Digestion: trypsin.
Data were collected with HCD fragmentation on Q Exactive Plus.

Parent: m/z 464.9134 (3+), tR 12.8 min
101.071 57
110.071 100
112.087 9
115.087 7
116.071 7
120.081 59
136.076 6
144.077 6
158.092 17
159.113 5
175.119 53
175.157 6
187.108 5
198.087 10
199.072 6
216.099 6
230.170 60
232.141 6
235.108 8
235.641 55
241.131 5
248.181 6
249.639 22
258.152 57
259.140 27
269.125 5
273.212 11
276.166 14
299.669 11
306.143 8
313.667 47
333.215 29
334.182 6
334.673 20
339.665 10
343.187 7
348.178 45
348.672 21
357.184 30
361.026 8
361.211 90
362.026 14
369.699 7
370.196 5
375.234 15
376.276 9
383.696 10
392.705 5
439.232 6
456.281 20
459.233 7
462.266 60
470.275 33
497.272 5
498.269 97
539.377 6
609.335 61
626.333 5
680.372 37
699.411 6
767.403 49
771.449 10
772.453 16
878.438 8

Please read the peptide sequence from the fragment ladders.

The precursor sits at m/z 464.9134 with charge 3+, so the neutral mass is 1391.718 Da.

The y series is read from the C-terminus and starts from water plus a proton (19.018):
y1 175.119: +156.101 = R
y2 276.166: +101.047 = T
y3 375.234: +99.068 = V
y4 462.266: +87.032 = S
y5 609.335: +147.069 = F
y6 680.372: +71.037 = A
y7 767.403: +87.031 = S
Intact peptide (MH+) less the final y ion: 625.32 = a gap of unknown composition

b ladder, read from the N-terminal end, beginning with a proton (1.007):
b1 361.211: +360.204 = M with the terminal +229.16
b2 498.269: +137.058 = H
b3 626.333: +128.064 = Q

The peptide that matches is (+229.16)-MHQSAFSVTR, with a calculated mass of 1391.718 Da.

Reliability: very strong, 99%
Peaks accounted for:
* 110.071 = Imm-H
* 498.269 = b(2)
* 361.211 = b(1)
* 609.335 = y(5)
* 462.266 = y(4)
* 230.170 = whole tag
* 120.081 = Imm-F
* 101.071 = Imm-Q
* 175.119 = y(1)
* 767.403 = y(7)
* 313.667 = b(3)^2+
* 348.178 = b(4)-H2O^2+
* 680.372 = y(6)
* 470.275 = a(2)
* 357.184 = b(4)^2+
* 333.215 = a(1)
* 259.140 = y(2)-NH3
* 249.639 = b(2)^2+
* 348.672 = b(4)-NH3^2+
* 158.092 = y(1)-NH3
* 375.234 = y(3)
* 276.166 = y(2)
* 198.087 = QS-H2O internal
* 383.696 = b(5)-H2O^2+
* 112.087 = Imm-R-NH3
* 878.438 = y(8)-NH3
* 235.108 = FS internal
* 306.143 = SAF internal
* 459.233 = parent-NH3^3+
* 439.232 = y(8)-H2O^2+
* 216.099 = QS internal
* 626.333 = b(3)
* 187.108 = SV internal
* 392.705 = b(5)^2+
* 159.113 = SV-CO internal